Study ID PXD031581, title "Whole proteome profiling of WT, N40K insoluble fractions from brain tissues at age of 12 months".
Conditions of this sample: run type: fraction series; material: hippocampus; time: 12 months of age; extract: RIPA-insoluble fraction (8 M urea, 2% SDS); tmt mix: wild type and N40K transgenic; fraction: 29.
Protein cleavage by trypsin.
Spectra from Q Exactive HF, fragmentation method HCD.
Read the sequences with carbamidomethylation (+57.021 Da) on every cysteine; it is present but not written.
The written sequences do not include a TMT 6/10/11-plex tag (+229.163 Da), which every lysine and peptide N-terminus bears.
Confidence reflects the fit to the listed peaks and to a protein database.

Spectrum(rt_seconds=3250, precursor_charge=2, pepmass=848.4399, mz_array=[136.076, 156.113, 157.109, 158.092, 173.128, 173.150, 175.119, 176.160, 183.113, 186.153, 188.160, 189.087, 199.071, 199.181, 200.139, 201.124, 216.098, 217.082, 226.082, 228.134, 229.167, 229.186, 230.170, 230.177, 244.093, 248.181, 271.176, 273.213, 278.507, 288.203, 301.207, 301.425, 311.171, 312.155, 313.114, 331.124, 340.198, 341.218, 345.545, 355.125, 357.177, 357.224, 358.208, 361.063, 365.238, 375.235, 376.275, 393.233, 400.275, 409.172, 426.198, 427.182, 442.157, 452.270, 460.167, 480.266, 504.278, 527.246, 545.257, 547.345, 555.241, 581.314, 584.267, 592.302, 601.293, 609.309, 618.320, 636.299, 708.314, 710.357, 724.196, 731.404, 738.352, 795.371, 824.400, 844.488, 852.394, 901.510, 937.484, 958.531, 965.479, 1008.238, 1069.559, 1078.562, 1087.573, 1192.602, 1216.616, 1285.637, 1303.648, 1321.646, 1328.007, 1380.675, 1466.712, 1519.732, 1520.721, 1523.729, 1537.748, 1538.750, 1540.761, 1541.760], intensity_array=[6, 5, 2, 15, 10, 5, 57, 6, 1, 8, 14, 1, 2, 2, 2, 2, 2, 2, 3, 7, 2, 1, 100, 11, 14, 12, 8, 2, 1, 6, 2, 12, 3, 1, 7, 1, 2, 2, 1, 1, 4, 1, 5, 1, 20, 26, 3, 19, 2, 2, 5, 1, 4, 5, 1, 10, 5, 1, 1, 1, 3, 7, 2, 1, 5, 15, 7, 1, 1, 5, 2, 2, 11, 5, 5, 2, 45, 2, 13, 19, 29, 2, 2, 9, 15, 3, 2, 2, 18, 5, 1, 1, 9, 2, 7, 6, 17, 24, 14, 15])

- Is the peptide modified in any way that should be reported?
  No reportable modification.

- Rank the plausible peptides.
  YSEEGGLINESLR
Reliability: 99%

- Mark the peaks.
  175.12 -> y1; 288.20 -> y2; 375.24 -> y3; 504.28 -> y4; 618.32 -> y5; 731.40 -> y6; 844.49 -> y7; 901.51 -> y8; 958.53 -> y9; 1087.57 -> y10; 1216.62 -> y11; 1303.65 -> y12; 393.23 -> b1; 480.27 -> b2; 609.31 -> b3; 738.35 -> b4; 795.37 -> b5; 852.39 -> b6; 965.48 -> b7; 1078.56 -> b8; 1192.60 -> b9; 1321.65 -> b10; 157.11 -> y1-H2O; 158.09 -> y1-NH3; 271.18 -> y2-NH3; 357.22 -> y3-H2O; 358.21 -> y3-NH3; 601.29 -> y5-NH3; 1069.56 -> y10-H2O; 1285.64 -> y12-H2O; 365.24 -> a1; 452.27 -> a2; 581.31 -> a3; 710.36 -> a4; 824.40 -> a6; 937.48 -> a7; 173.13 -> int(SL-CO); 183.11 -> int(SL-H2O); 189.09 -> int(SE-CO); 199.07 -> int(SE-H2O); 200.14 -> int(IN-CO); 201.12 -> int(SL); 216.10 -> int(NE-CO); 217.08 -> int(SE); 226.08 -> int(NE-H2O); 228.13 -> int(IN); 244.09 -> int(NE); 313.11 -> int(NES-H2O); 331.12 -> int(NES); 341.22 -> int(LIN); 357.18 -> int(INE); 136.08 -> immonium Y; 230.17 -> whole tag